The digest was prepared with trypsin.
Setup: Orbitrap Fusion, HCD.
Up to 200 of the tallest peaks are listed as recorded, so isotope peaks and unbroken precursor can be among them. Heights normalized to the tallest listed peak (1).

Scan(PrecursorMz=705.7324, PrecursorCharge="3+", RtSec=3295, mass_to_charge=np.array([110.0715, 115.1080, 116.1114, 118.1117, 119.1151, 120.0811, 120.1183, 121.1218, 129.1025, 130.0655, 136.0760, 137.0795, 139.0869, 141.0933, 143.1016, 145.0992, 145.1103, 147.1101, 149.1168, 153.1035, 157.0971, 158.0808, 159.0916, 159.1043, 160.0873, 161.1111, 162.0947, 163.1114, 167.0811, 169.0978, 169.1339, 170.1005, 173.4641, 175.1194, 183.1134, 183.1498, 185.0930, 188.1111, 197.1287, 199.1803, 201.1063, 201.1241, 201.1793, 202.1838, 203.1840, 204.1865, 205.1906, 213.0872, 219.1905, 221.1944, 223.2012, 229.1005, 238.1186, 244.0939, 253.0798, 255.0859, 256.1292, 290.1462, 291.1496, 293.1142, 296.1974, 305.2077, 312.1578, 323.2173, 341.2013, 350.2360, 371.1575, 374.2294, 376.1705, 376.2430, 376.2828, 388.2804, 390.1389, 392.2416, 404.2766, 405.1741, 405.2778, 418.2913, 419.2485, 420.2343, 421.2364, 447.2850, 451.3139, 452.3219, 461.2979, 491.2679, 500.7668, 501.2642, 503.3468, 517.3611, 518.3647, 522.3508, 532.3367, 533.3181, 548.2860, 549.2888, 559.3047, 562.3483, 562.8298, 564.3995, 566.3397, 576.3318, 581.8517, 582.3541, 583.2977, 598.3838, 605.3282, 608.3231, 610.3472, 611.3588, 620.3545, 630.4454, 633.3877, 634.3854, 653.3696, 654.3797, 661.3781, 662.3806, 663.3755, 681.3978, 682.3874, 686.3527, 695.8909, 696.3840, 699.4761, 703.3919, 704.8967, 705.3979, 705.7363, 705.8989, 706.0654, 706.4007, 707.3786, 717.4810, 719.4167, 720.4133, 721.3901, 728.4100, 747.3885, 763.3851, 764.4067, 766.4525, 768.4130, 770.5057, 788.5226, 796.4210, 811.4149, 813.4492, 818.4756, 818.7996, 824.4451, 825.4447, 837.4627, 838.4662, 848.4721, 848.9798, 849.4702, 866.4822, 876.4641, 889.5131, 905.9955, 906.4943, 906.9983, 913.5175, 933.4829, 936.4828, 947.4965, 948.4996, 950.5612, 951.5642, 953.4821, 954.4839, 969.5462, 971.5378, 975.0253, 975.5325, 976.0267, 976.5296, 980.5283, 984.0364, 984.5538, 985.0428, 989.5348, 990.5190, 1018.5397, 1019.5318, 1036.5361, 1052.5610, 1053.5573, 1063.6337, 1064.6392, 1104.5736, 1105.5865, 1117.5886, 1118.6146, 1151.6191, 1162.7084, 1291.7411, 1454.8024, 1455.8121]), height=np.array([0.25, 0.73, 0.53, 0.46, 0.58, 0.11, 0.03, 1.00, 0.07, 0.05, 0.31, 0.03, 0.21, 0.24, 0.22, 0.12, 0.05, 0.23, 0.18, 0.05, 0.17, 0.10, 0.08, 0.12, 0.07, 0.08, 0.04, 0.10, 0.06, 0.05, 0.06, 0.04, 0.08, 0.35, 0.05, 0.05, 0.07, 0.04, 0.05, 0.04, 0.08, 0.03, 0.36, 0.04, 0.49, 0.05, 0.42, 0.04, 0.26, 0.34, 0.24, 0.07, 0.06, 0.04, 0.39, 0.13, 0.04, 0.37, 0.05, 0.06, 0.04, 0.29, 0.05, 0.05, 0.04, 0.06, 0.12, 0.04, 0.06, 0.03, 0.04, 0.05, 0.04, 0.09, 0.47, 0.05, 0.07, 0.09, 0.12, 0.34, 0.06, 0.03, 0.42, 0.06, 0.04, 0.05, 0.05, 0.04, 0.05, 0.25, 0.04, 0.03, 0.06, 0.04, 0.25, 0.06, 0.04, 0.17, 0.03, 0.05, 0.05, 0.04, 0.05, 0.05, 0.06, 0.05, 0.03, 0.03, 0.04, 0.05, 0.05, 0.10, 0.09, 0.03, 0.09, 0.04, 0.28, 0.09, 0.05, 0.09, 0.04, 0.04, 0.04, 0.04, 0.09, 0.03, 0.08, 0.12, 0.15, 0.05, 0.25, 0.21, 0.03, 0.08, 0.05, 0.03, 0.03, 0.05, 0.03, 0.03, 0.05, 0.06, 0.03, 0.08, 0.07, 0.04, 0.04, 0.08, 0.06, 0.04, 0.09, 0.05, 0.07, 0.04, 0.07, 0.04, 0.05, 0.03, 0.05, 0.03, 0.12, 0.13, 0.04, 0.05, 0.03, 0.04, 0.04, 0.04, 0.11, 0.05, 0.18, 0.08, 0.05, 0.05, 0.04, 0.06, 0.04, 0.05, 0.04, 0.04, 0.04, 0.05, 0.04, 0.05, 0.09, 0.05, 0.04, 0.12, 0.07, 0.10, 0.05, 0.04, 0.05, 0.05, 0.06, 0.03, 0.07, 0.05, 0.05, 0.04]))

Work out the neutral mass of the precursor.
First m/z − 1.00728, then × 3: 2114.175 Da.

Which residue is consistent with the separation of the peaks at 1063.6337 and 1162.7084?
Measured gap 99.0747 versus residue mass 99.0684: a match to valine (V).

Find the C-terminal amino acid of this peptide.
R = arginine.

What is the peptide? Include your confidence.
[+304.2054]-DAGIYEVILK[+304.2054]DDR
Posterior probability: 99%

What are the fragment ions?
y(1) +R 175.1194
y(2) +D 290.1462
y(3) +D 405.1741
y(4) +K[+304.2054] 837.4627
y(4)^2 419.2485
y(5) +L 950.5612
y(6) +I 1063.6337
y(7) +V 1162.7084
y(7)^2 581.8517
y(8) +E 1291.7411
y(9) +Y 1454.8024
y(12)^2 +AGI 848.4721
b(1) +[+304.2054]-D 420.2343
b(2) +A 491.2679
b(3) +G 548.2860
b(4) +I 661.3781
b(5) +Y 824.4451
b(6) +E 953.4821
b(7) +V 1052.5610
b(11)^2 913.5175
a(1) 392.2416
a(4) 633.3877
imm Y 136.0760
tag reporter 115.1080
tag reporter 116.1114
tag reporter 118.1117
tag reporter 119.1151
tag reporter 120.1183
tag reporter 121.1218
imm Y isotope 137.0795
y(2) isotope 291.1496
b(1) isotope 421.2364
b(3) isotope 549.2888
y(7)^2 isotope 582.3541
a(4) isotope 634.3854
b(4) isotope 662.3806
b(5) isotope 825.4447
y(4) isotope 838.4662
y(12)^2 isotope 848.9798
y(5) isotope 951.5642
b(6) isotope 954.4839
b(7) isotope 1053.5573
y(6) isotope 1064.6392
y(9) isotope 1455.8121